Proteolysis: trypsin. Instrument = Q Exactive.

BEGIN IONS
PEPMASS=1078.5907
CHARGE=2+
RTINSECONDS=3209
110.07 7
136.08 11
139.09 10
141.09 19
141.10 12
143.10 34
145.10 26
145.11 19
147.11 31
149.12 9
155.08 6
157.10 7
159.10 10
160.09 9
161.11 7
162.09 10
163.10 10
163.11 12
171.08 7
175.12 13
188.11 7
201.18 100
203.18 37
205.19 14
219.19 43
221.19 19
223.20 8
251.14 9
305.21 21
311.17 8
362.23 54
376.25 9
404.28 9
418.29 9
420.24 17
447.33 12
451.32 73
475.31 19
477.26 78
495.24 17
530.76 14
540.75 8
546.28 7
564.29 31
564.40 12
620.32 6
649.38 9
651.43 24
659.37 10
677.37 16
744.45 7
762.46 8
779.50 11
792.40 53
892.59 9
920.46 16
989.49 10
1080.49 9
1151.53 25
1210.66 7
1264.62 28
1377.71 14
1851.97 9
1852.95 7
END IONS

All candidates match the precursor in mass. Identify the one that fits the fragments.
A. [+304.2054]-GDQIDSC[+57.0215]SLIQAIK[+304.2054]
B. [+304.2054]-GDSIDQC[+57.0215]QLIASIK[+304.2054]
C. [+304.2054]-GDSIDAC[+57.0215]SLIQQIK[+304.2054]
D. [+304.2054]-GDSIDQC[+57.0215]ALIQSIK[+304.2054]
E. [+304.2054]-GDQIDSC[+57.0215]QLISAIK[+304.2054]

[+304.2054]-GDSIDQC[+57.0215]ALIQSIK[+304.2054], candidate D.

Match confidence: secure, 99%
Identified fragments:
b1: 362.23
y1: 451.32
b2: 477.26
b3-H2O: 546.28
b3: 564.29
y2: 564.40
a4: 649.38
y3: 651.43
b4-H2O: 659.37
b4: 677.37
y4-NH3: 762.46
y4: 779.50
b5: 792.40
y5: 892.59
b6: 920.46
b7: 1080.49
b8: 1151.53
b9: 1264.62
b10: 1377.71